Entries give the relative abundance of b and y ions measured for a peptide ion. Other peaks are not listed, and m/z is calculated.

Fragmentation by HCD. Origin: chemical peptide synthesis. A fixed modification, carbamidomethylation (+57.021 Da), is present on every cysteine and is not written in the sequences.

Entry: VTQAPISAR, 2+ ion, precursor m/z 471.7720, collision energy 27
```
(175.119 | 0.03) "y1"
(201.123 | 0.16) "b2"
(246.156 | 0.01) "y2"
(272.166 | 0.14) "y5²⁺"
(329.182 | 0.10) "b3"
(333.188 | 0.08) "y3"
(371.714 | 0.04) "y7²⁺"
(400.219 | 0.12) "b4"
(422.238 | 0.10) "y8²⁺"
(446.272 | 0.03) "y4"
(543.325 | 1.00) "y5"
(614.362 | 0.61) "y6"
(742.421 | 0.58) "y7"
(843.468 | 0.09) "y8"
```

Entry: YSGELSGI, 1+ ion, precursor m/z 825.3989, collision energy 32
```
(132.102 | 0.10) "y1"
(189.123 | 0.19) "y2"
(251.103 | 0.57) "b2"
(276.155 | 0.32) "y3"
(308.124 | 0.26) "b3"
(389.239 | 0.20) "y4"
(437.167 | 1.00) "b4"
(518.282 | 0.02) "y5"
(550.251 | 0.22) "b5"
(575.304 | 0.03) "y6"
(637.283 | 0.08) "b6"
(662.336 | 0.03) "y7"
```

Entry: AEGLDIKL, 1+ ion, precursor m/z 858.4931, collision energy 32
```
(201.087 | 0.27) "b2"
(258.108 | 0.37) "b3"
(260.197 | 0.65) "y2"
(371.193 | 0.14) "b4"
(373.281 | 0.30) "y3"
(486.219 | 1.00) "b5"
(488.308 | 0.18) "y4"
(599.304 | 0.27) "b6"
(601.392 | 0.03) "y5"
(658.413 | 0.16) "y6"
(727.398 | 0.06) "b7"
(787.456 | 0.02) "y7"
```

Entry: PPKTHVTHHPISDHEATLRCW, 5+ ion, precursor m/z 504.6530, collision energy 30
```
(205.097 | 0.06) "y1"
(281.161 | 0.15) "b5²⁺"
(330.695 | 0.09) "b6²⁺"
(345.854 | 0.10) "b9³⁺"
(368.184 | 0.09) "y5²⁺"
(403.703 | 0.08) "y6²⁺"
(449.748 | 0.48) "b8²⁺"
(483.253 | 0.24) "b13³⁺"
(495.570 | 0.71) "y12³⁺"
(518.278 | 0.48) "b9²⁺"
(521.229 | 0.24) "y3"
(528.939 | 0.36) "b14³⁺"
(536.753 | 0.26) "y8²⁺"
(541.256 | 0.12) "y13³⁺"
(561.314 | 0.09) "b5"
(620.625 | 0.13) "y15³⁺"
(634.313 | 0.32) "y4"
(637.783 | 0.55) "y10²⁺"
(653.648 | 0.16) "y16³⁺"
(694.325 | 0.18) "y11²⁺"
(724.376 | 0.43) "b13²⁺"
(733.017 | 0.21) "y18³⁺"
(735.361 | 1.00) "y5"
(742.851 | 0.92) "y12²⁺"
(806.398 | 0.81) "y6"
(898.489 | 0.16) "b8"
(935.440 | 0.23) "y7"
```

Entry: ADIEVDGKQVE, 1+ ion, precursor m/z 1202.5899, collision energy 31
```
(300.155 | 0.36) "b3"
(429.198 | 0.99) "b4"
(503.282 | 0.24) "y4"
(528.266 | 0.55) "b5"
(560.304 | 0.40) "y5"
(643.293 | 0.16) "b6"
(675.331 | 0.24) "y6"
(700.315 | 0.10) "b7"
(774.399 | 0.14) "y7"
(828.410 | 0.14) "b8"
(956.468 | 1.00) "b9"
(1055.537 | 0.37) "b10"
```

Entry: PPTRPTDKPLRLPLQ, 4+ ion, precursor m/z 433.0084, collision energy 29
```
(147.076 | 0.70) "y1"
(195.113 | 0.01) "b2"
(226.634 | 0.02) "b4²⁺"
(260.160 | 0.03) "y2"
(330.850 | 0.02) "b9³⁺"
(357.213 | 0.04) "y3"
(383.198 | 0.14) "b7²⁺"
(418.771 | 0.06) "y7²⁺"
(420.579 | 0.38) "b11³⁺"
(447.246 | 0.19) "b8²⁺"
(452.262 | 0.03) "b4"
(458.273 | 0.52) "b12³⁺"
(470.297 | 0.02) "y4"
(482.819 | 0.02) "y8²⁺"
(490.624 | 0.86) "b13³⁺"
(528.319 | 1.00) "b14³⁺"
(544.658 | 0.21) "y14³⁺"
(552.314 | 0.01) "b10²⁺"
(626.398 | 0.03) "y5"
(630.365 | 0.03) "b11²⁺"
(639.382 | 0.02) "y11²⁺"
(686.907 | 0.28) "b12²⁺"
(735.433 | 0.02) "b13²⁺"
(739.482 | 0.02) "y6"
(765.389 | 0.02) "b7"
(836.535 | 0.07) "y7"
(893.484 | 0.02) "b8"
```

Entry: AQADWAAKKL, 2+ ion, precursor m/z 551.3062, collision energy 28
```
(132.102 | 0.03) "y1"
(200.103 | 1.00) "b2"
(260.197 | 0.26) "y2"
(271.140 | 0.20) "b3"
(358.726 | 0.02) "y6²⁺"
(386.167 | 0.18) "b4"
(388.292 | 0.13) "y3"
(451.758 | 0.15) "y8²⁺"
(459.329 | 0.11) "y4"
(485.759 | 0.12) "b9²⁺"
(515.788 | 0.19) "y9²⁺"
(530.366 | 0.18) "y5"
(572.246 | 0.06) "b5"
(643.283 | 0.06) "b6"
(714.321 | 0.06) "b7"
(716.445 | 0.24) "y6"
(831.472 | 0.19) "y7"
(842.416 | 0.03) "b8"
(902.509 | 0.66) "y8"
(970.510 | 0.02) "b9"
```

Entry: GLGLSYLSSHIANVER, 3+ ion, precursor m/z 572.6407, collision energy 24
```
(171.113 | 0.16) "b2"
(228.134 | 0.13) "b3"
(341.218 | 0.05) "b4"
(419.730 | 0.01) "y7²⁺"
(428.250 | 0.02) "b5"
(463.246 | 0.01) "y8²⁺"
(506.762 | 0.07) "y9²⁺"
(517.273 | 0.02) "y4"
(563.304 | 0.10) "y10²⁺"
(588.310 | 0.04) "y5"
(644.836 | 0.19) "y11²⁺"
(688.352 | 0.73) "y12²⁺"
(701.394 | 0.02) "y6"
(744.894 | 0.11) "y13²⁺"
(773.405 | 1.00) "y14²⁺"
(838.453 | 0.01) "y7"
(1012.517 | 0.02) "y9"
```

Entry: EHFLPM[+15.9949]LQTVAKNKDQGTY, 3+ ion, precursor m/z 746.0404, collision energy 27
```
(267.109 | 0.82) "b2"
(414.177 | 0.55) "b3"
(527.261 | 0.27) "b4"
(771.349 | 0.09) "b6"
(855.430 | 1.00) "y15²⁺"
(884.433 | 0.18) "b7"
(911.972 | 0.36) "y16²⁺"
(953.469 | 0.18) "y8"
(985.506 | 0.55) "y17²⁺"
(1024.506 | 0.18) "y9"
```

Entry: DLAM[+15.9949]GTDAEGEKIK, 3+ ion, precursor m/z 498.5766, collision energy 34
```
(147.113 | 0.57) "y1"
(229.118 | 1.00) "b2"
(260.197 | 0.24) "y2"
(287.682 | 0.10) "y5²⁺"
(300.155 | 0.29) "b3"
(387.721 | 0.14) "y7²⁺"
(388.292 | 0.19) "y3"
(445.235 | 0.10) "y8²⁺"
(495.759 | 0.10) "y9²⁺"
(517.334 | 0.10) "y4"
(524.269 | 0.48) "y10²⁺"
(574.356 | 0.52) "y5"
(597.787 | 0.38) "y11²⁺"
(633.306 | 0.48) "y12²⁺"
(703.398 | 0.29) "y6"
(774.436 | 0.24) "y7"
(889.463 | 0.24) "y8"
(990.510 | 0.10) "y9"
(1047.532 | 0.38) "y10"
```

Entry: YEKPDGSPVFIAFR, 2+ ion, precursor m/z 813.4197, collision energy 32
```
(175.119 | 0.06) "y1"
(293.113 | 0.12) "b2"
(322.187 | 0.02) "y2"
(393.224 | 0.06) "y3"
(421.208 | 0.03) "b3"
(506.309 | 0.03) "y4"
(518.261 | 0.01) "b4"
(603.319 | 0.07) "y11²⁺"
(633.288 | 0.02) "b5"
(653.377 | 0.04) "y5"
(667.367 | 0.26) "y12²⁺"
(752.445 | 0.02) "y6"
(777.341 | 0.02) "b7"
(849.498 | 0.21) "y7"
(936.530 | 0.04) "y8"
(993.552 | 0.27) "y9"
(1108.579 | 0.10) "y10"
(1205.631 | 1.00) "y11"
(1333.726 | 0.03) "y12"
```

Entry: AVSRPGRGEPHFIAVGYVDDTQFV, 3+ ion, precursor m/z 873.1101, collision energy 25
```
(265.155 | 0.41) "y2"
(393.213 | 0.04) "y3"
(455.746 | 0.09) "b9²⁺"
(572.802 | 0.11) "b11²⁺"
(646.336 | 0.09) "b12²⁺"
(702.878 | 0.25) "b13²⁺"
(738.397 | 0.14) "b14²⁺"
(787.931 | 0.43) "b15²⁺"
(816.442 | 0.11) "b16²⁺"
(897.974 | 0.29) "b17²⁺"
(947.508 | 0.43) "b18²⁺"
(1005.021 | 0.21) "b19²⁺"
(1062.535 | 0.43) "b20²⁺"
(1113.059 | 0.34) "b21²⁺"
(1177.088 | 1.00) "b22²⁺"
```